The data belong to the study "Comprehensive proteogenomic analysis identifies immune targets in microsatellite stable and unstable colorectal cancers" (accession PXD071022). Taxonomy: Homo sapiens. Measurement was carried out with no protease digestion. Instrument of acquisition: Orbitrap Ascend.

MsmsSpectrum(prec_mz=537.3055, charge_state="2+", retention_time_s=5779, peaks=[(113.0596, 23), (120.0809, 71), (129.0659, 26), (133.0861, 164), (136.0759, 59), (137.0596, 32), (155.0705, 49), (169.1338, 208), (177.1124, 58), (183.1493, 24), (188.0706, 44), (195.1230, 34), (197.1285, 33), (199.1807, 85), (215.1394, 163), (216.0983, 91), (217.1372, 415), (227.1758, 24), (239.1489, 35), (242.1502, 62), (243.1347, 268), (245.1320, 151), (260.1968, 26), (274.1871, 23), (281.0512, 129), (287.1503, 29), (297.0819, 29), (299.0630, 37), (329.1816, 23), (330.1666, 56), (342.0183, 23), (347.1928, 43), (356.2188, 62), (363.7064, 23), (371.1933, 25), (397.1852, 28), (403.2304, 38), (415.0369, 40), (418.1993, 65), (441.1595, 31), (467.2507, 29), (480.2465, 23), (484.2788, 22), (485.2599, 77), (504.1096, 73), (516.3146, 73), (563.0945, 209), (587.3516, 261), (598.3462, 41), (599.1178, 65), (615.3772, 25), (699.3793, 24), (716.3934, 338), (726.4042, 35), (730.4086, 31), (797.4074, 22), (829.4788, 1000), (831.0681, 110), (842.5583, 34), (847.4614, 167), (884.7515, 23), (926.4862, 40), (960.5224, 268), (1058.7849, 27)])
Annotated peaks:
y2 274.1871
y3 403.2304
y4 516.3146
y5 587.3516
y6 716.3934
y7 829.4788
y8 960.5224
b2 245.1320
a2 217.1372
int. LE-CO 215.1394
int. LE 243.1347
Peptide: IMLEALERV (confidence 99%)
Molecular formula: C47H84N12O14S
Error: +1.3 ppm
Intensity explained: 51%
Bond coverage: 7 of 8
Observed mass: 1072.596 Da
Order taken from the database: R8-V9